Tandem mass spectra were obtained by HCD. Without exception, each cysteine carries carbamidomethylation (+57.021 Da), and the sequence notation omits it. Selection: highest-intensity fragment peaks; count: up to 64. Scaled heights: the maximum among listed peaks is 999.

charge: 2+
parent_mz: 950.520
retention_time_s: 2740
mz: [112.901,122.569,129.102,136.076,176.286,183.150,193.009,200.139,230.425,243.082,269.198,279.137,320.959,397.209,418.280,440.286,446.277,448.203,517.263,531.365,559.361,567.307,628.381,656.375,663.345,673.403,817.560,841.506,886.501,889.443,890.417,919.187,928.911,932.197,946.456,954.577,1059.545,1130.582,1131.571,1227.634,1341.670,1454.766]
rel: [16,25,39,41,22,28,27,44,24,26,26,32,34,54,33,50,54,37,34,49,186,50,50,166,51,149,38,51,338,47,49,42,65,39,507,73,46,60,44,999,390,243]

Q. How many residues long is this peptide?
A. Its length is 19 residues.

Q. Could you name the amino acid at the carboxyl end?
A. R, that is, arginine.

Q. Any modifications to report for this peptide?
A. No, none to report.

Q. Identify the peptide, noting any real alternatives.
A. KAFVLNPAIGPEGLSGSSR (confidence 0.99)

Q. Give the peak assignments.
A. 1227.63 -> y13; 946.46 -> y10; 1341.67 -> y14; 1454.77 -> y15; 559.36 -> b5; 656.38 -> b6-NH3; 673.40 -> b6; 954.58 -> b9; 1130.58 -> y12; 446.28 -> b4; 397.21 -> int IGPE; 663.35 -> y7; 841.51 -> b8; 531.37 -> a5; 889.44 -> y9; 1059.55 -> y11; 200.14 -> b2; 418.28 -> a4

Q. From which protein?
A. Glucokinase regulatory protein (GCKR, Q14397), residues 241 to 259.

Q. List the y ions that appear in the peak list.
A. y7, y9, y10, y11, y12, y13, y14 and y15.